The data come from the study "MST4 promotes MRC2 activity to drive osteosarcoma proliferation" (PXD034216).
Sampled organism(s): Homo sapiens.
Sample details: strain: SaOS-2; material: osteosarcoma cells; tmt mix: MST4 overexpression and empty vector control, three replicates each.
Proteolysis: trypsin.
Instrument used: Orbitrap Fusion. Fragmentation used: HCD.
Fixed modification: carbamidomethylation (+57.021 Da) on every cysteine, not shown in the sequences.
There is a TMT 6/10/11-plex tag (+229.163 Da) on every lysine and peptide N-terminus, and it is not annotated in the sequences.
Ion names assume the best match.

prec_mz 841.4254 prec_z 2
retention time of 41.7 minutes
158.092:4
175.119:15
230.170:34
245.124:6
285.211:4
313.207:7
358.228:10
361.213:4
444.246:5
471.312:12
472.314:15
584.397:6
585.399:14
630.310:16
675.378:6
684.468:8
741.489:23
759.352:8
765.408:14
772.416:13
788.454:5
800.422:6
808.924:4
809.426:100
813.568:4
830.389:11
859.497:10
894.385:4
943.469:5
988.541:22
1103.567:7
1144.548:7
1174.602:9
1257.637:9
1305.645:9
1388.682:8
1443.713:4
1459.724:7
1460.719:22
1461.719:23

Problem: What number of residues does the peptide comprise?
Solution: Residues: 14.

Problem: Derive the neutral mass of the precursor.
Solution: The neutral mass is 1680.836 Da, from (m/z − 1.00728) × 2.

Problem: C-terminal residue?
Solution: Arginine, symbol R.

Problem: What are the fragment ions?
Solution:
y1 +R: 175.119
y7: 675.378
y8 +L: 788.454
y9 +A: 859.497
y10 +E: 988.541
y11 +D: 1103.567
y12 +A: 1174.602
y13 +M: 1305.645
b6: 894.385
y1-17: 158.092
y2-17: 245.124
b2-64: 444.246
b4-64: 630.310
b5-64: 759.352
b6-64: 830.389
b7-64: 943.469
b10-64: 1144.548
b11-64: 1257.637
p-64^2: 809.426
tag ion: 230.170

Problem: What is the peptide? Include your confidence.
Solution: M(+15.99)MADEALGSGLVSR (highly likely, 95%)

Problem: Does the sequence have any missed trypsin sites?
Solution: There are none.

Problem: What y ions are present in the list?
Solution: y1, y7, y8, y9, y10, y11, y12 and y13.

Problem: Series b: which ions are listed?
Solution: b6.

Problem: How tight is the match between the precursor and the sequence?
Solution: The calculated m/z is 841.4262, so the error is -0.9 ppm.